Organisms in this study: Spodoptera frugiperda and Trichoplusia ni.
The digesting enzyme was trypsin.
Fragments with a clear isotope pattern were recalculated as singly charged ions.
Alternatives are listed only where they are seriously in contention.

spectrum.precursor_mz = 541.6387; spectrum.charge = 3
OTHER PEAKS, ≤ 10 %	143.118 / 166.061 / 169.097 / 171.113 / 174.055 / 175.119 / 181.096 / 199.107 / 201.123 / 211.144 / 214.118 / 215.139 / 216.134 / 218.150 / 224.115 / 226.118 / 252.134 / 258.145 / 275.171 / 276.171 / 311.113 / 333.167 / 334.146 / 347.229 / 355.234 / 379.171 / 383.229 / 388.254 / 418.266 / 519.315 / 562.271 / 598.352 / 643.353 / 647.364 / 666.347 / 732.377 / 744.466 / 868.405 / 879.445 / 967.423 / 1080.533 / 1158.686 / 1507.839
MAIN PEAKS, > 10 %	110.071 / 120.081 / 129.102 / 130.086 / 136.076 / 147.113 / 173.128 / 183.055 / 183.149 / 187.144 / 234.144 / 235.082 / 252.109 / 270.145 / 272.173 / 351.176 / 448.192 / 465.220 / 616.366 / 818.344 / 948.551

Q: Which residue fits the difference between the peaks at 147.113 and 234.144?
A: The match is serine (S): gap 87.031, residue mass 87.032.

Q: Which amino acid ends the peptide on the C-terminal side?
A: Lysine, symbol K.

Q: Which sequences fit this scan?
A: NHVNPIGFKPTALSK, probability 99%

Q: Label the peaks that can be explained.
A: 147.113 y1 | 234.144 y2 | 347.229 y3 | 418.266 y4 | 519.315 y5 | 616.366 y6 | 744.466 y7 | 948.551 y9 | 1158.686 y11 | 252.109 b2 | 351.176 b3 | 465.220 b4 | 562.271 b5 | 732.377 b7 | 879.445 b8 | 129.102 y1-H2O | 130.086 y1-NH3 | 216.134 y2-H2O | 201.123 y4-NH3(2+) | 598.352 y6-H2O | 235.082 b2-NH3 | 333.167 b3-H2O | 334.146 b3-NH3 | 448.192 b4-NH3 | 224.115 a2 | 143.118 internal-IG-CO | 171.113 internal-IG | 181.096 internal-PT-H2O | 183.149 internal-PI-CO | 199.107 internal-PT | 211.144 internal-PI | 214.118 internal-VN | 252.134 internal-PTA-H2O | 270.145 internal-PTA | 276.171 internal-FK | 383.229 internal-PTAL | 110.071 imm. H | 120.081 imm. F

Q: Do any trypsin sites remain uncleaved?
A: The peptide contains none.